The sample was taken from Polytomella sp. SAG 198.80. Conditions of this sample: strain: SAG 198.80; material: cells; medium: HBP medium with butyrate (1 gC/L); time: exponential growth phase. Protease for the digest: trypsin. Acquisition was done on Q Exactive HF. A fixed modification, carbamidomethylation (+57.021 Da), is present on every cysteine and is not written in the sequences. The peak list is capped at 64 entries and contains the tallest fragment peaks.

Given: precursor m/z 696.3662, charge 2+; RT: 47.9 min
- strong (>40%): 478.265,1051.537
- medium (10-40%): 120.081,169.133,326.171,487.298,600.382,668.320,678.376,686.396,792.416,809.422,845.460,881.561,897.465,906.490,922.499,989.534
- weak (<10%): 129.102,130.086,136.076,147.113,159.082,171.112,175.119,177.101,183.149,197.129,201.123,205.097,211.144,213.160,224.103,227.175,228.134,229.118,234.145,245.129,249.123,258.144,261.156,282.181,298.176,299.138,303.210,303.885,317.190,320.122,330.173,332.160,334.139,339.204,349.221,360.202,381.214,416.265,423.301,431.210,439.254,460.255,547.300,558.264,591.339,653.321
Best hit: GSPVELMSLPFSK (confident)
Modifications: none
Formula: C63H102N14O19S
Calculated mass: 1390.7166 Da
Explained intensity: 57%
Backbone bonds with an ion: 9 of 12
Protein: Homoserine kinase (PPAR00522_LOCUS14099, A0A7S0V4A6)
Residues: 203-215
Observed mass: 1390.718 Da
Residues the ladder does not order: G1-V4
Peak labels:
- y1 +K, 147.113
- y2 +S, 234.145
- y3 +F, 381.214
- y4 +P, 478.265
- y5 +L, 591.339
- y6 +S, 678.376
- y7 +M, 809.422
- y8 +L, 922.499
- y9 +E, 1051.537
- y1-H2O, 129.102
- y1-NH3, 130.086
- y4-H2O, 460.255
- b3-H2O, 224.103
- int(PV-CO), 169.133
- int(LP-CO), 183.149
- int(PV), 197.129
- int(SL), 201.123
- int(LP), 211.144
- int(VE), 229.118
- int(LM), 245.129
- int(SLP), 298.176
- int(PVE), 326.171
- int(LMS), 332.160
- int(PVEL), 439.254
- immonium F, 120.081